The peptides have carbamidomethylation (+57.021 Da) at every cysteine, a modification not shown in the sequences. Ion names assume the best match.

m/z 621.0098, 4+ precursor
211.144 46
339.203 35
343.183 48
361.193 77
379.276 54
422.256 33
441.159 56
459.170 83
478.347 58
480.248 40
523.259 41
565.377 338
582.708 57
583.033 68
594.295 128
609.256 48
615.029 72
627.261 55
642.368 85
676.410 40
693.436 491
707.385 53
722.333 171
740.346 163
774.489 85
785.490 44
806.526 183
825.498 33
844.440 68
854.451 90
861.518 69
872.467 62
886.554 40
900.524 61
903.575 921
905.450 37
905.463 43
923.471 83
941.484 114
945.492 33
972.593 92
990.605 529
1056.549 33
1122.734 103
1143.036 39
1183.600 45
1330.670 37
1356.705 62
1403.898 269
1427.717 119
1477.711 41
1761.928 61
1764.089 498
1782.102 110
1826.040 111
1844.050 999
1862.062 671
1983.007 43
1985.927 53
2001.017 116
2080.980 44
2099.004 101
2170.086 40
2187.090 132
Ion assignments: y4 = 523.259, y5 = 594.295, y6 = 707.385, y7 = 844.440, y8 = 945.492, y10 = 1183.600, y11 = 1330.670, y12 = 1427.717
Candidates:
#1 GELS(ph)RS(ph)PS(ph)PFTHTHLAQGYR | 75%

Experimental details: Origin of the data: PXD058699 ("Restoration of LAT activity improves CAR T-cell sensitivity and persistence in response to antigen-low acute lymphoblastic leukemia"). The sample derives from Homo sapiens. Proteins were cut into peptides with trypsin. Instrument used: Q Exactive HF-X. Fragment m/z values are singly charged equivalents where a charge could be assigned, and as recorded otherwise.